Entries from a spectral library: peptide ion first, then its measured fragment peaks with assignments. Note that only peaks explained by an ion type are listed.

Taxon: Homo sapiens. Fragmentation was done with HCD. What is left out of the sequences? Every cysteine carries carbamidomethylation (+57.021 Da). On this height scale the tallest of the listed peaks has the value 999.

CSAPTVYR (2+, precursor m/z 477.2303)
133.04	179	a1
136.08	87	Imm-Y
175.12	199	y1
220.08	206	a2
230.06	163	b2-H2O
248.07	182	b2
270.14	65	internal-APT
301.10	273	b3-H2O
318.18	190	y5^2
319.11	172	b3
338.18	75	y2
437.25	40	y3
468.22	40	precursor-H2O^2
538.30	138	y4
617.34	44	y5-H2O
618.33	54	y5-NH3
635.35	999	y5
706.39	431	y6
775.40	29	y7-H2O
793.42	221	y7
P(correct): 99%

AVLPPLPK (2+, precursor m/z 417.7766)
129.10	55	y1-H2O
130.09	27	y1-NH3
143.12	594	a2
147.11	45	y1
171.11	450	b2
183.15	94	internal-LP-CO
195.11	26	internal-PP
211.14	103	internal-LP
226.15	49	y2-H2O
244.17	266	y2
276.18	204	y5^2
284.20	36	b3
308.20	227	internal-LPP
332.72	56	y6^2
357.25	30	y3
421.28	101	internal-LPPL
454.30	261	y4
551.35	999	y5
664.44	406	y6
763.51	10	y7
P(correct): 99%

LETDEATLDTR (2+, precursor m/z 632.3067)
175.12	66	y1
189.09	32	internal-TD-CO
199.07	13	internal-TD-H2O
213.09	22	internal-ET-H2O
215.14	652	a2
217.08	123	internal-TD
225.12	10	b2-H2O
231.10	15	internal-ET
243.13	573	b2
245.08	48	internal-DE
259.14	12	y2-NH3
276.17	683	y2
316.11	35	internal-DEA
326.17	12	b3-H2O
328.11	32	internal-ETD-H2O
344.18	66	b3
346.12	101	internal-ETD
391.19	112	y3
417.16	39	internal-TDEA
441.20	31	b4-H2O
459.21	45	b4
502.24	39	y9-H2O^2
504.28	147	y4
570.24	24	b5-H2O
605.33	347	y5
623.30	86	precursor-H2O^2
641.28	11	b6-H2O
658.35	11	y6-H2O
676.36	458	y6
742.32	14	b7-H2O
787.40	44	y7-H2O
805.40	337	y7
920.43	290	y8
1003.48	63	y9-H2O
1021.48	999	y9
1132.52	70	y10-H2O
1150.53	126	y10
P(correct): 99%

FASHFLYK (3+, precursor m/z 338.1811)
110.07	40	Imm-H
120.08	999	Imm-F
129.10	113	y1-H2O
130.09	78	y1-NH3
131.08	12	internal-AS-CO
136.08	96	Imm-Y
147.11	125	y1
159.08	27	internal-AS
191.12	109	a2
219.11	34	b2
222.11	11	b4^2
225.10	61	internal-SH
261.16	10	internal-FL
278.13	12	internal-ASH-H2O
292.17	12	y2-H2O
296.14	31	internal-ASH
310.18	77	y2
354.20	189	y5^2
372.17	15	internal-SHF
388.71	12	y6-H2O^2
397.72	331	y6^2
415.21	31	a4
423.26	39	y3
424.23	55	y7-H2O^2
433.23	572	y7^2
443.21	54	b4
570.33	111	y4
703.36	11	b6
707.40	50	y5
P(correct): 99%

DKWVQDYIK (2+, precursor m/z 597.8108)
129.10	999	y1-H2O
130.09	217	y1-NH3
136.08	294	Imm-Y
147.11	323	y1
159.09	208	Imm-W
226.12	560	b2-H2O
227.10	40	b2-NH3
228.14	52	internal-VQ
242.19	16	y2-H2O
244.09	70	internal-QD
244.13	276	b2
249.16	62	internal-YI-CO
251.10	45	internal-DY-CO
258.16	81	internal-WV-CO
260.20	87	y2
277.16	21	internal-YI
279.10	46	internal-DY
286.16	65	internal-WV
343.16	122	internal-VQD
392.18	36	internal-DYI
402.22	78	a3
407.16	139	internal-QDY
412.20	70	b3-H2O
413.18	17	b3-NH3
414.21	25	internal-WVQ
423.26	274	y3
430.21	231	b3
506.23	77	internal-VQDY
520.24	22	internal-QDYI
538.29	179	y4
540.30	106	y8^2
588.81	41	precursor-H2O^2
589.30	48	precursor-NH3^2
648.33	82	y5-H2O
649.33	157	y5-NH3
657.34	22	b5
666.35	291	y5
755.34	20	b6-NH3
765.41	651	y6
772.36	69	b6
917.42	17	b7-H2O
934.47	23	y7-NH3
935.43	53	b7
951.49	834	y7
1048.52	16	b8
P(correct): 99%